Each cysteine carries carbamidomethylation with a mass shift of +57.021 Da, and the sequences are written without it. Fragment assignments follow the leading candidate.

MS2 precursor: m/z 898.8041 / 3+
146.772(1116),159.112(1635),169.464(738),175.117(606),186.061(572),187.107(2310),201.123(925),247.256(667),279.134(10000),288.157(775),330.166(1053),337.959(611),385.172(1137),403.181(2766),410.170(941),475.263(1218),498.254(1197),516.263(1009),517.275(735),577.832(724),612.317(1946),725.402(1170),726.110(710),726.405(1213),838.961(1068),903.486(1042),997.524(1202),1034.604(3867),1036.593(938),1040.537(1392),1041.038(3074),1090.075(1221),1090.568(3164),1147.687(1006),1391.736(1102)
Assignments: [(1034.604, "y9"), (1041.038, "y19^2 M+1"), (403.181, "b4"), (187.107, "b2"), (612.317, "y5"), (159.112, "a2"), (1040.537, "y19^2"), (1090.075, "y20^2"), (475.263, "y4"), (498.254, "b5-H2O"), (725.402, "y6"), (385.172, "b4-H2O"), (330.166, "int(TDI)"), (516.263, "b5"), (1147.687, "y10"), (201.123, "int(VT)"), (288.157, "b3"), (175.117, "y1")]
Call: SVTDIVSSTEGNLEDLPLVLHSVNR - good
PTMs: none
Elemental formula: C115H192N32O42
Precursor error: +1.2 ppm
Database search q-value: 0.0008
Neutral mass: 2693.390 Da
Order not shown by the fragments: S1-V2, S7-D15, P17-V19, S22-N24

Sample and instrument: The sample is from Arabidopsis thaliana. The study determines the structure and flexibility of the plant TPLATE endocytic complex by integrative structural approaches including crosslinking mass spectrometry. Cleaved with trypsin.